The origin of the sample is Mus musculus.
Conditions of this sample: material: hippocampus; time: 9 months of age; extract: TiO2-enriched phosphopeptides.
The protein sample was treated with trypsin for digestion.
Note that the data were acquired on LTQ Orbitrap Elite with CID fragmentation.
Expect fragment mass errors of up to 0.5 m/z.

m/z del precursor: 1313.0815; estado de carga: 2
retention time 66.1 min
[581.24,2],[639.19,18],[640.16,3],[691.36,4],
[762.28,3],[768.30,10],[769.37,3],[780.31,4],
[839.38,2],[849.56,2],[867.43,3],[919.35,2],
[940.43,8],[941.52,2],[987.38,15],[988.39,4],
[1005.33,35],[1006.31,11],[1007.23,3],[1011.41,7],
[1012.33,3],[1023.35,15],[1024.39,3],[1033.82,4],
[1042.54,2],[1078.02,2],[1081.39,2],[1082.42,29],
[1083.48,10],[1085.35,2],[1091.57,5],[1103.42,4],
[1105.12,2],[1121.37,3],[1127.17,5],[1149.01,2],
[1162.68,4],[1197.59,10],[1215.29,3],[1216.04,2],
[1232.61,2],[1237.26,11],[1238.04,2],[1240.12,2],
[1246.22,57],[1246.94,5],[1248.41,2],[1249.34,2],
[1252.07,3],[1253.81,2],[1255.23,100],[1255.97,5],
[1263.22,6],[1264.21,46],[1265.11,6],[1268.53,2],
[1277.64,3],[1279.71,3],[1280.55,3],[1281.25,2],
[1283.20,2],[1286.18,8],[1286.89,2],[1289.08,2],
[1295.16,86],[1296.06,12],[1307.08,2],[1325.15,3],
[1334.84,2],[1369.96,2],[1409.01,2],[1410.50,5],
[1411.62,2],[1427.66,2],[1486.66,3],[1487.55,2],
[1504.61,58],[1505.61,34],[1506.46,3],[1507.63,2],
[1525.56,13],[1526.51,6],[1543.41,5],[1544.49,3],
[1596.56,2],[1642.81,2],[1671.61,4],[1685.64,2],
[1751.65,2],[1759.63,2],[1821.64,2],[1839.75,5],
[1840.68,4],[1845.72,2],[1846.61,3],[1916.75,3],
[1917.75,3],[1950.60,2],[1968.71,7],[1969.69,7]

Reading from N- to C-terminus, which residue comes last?
R, arginine.

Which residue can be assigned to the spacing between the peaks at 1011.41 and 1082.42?
Subtraction gives 71.01, which matches the residue mass of alanine (A) (71.04).

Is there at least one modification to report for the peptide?
Yes, the peptide carries phosphorylation on S11.

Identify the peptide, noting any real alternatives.
ETAAAHQASSS(+79.97)PPIDAATAEPYGFR
Confidence in the match: 0.90
Not ruled out: ETAAAHQASS(+79.97)SPPIDAATAEPYGFR - 0.05
The doubt is over which residue is modified.

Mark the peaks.
639.19 y5
768.30 y6
940.43 y8
1011.41 y9
1082.42 y10
1197.59 y11
1504.61 y14
1671.61 y15
1845.72 y17
1916.75 y18
1091.57 y20^2+
581.24 b6
780.31 b8
867.43 b9
1121.37 b11
1685.64 b17
1486.66 y14-H2O
691.36 b7-H2O
762.28 b8-H2O
1023.35 b11-H3PO4
1410.50 b14-H2O
1525.56 b15-H2O
1596.56 b16-H2O
1839.75 b19-H2O
1968.71 b20-H2O
1264.21 prec-H3PO4^2+
640.16 y5 isotope
769.37 y6 isotope
941.52 y8 isotope
1012.33 y9 isotope
1024.39 b11-H3PO4 isotope
1083.48 y10 isotope
1505.61 y14 isotope
1846.61 y17 isotope
1917.75 y18 isotope

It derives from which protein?
Microtubule-associated protein 1B (Map1b, P14873), residues 1805 to 1829.

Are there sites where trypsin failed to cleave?
Missed sites: 0.